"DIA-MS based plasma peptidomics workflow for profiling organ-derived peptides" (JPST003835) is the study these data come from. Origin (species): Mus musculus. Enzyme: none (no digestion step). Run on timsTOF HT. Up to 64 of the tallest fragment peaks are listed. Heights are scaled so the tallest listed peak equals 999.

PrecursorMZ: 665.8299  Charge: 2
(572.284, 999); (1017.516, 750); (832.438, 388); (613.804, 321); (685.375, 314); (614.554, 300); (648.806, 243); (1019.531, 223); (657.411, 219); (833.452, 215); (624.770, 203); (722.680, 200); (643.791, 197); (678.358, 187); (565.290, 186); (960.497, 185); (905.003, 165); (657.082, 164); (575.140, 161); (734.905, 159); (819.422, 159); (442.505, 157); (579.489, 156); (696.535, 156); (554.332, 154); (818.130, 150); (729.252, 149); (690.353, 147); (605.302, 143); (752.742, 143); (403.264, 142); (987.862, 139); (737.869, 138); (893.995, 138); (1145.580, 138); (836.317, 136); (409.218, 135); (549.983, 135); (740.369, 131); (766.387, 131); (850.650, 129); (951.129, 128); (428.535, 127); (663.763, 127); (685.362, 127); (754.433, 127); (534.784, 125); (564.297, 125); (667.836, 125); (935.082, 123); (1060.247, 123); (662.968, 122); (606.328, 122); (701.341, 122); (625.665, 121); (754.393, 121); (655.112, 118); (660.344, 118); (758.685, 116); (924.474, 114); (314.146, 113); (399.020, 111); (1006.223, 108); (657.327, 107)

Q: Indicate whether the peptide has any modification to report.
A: No.

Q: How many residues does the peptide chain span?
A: It contains 11 residues.

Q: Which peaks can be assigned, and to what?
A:
mz,ion
409.218,y3 +AYR
572.284,y4 +Y
685.362,y5 +L
832.438,y6 +F
960.497,y7 +Q
1017.516,y8 +G
1145.580,y9 +Q
314.146,b3 +NAQ
657.327,p-NH3²⁺

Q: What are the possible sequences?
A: NAQGQFLYAYR (prob. 0.99)

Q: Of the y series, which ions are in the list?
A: y3, y4, y5, y6, y7, y8 and y9.

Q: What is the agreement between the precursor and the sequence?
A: The mass error is -1.0 ppm, as the calculated m/z is 665.8306.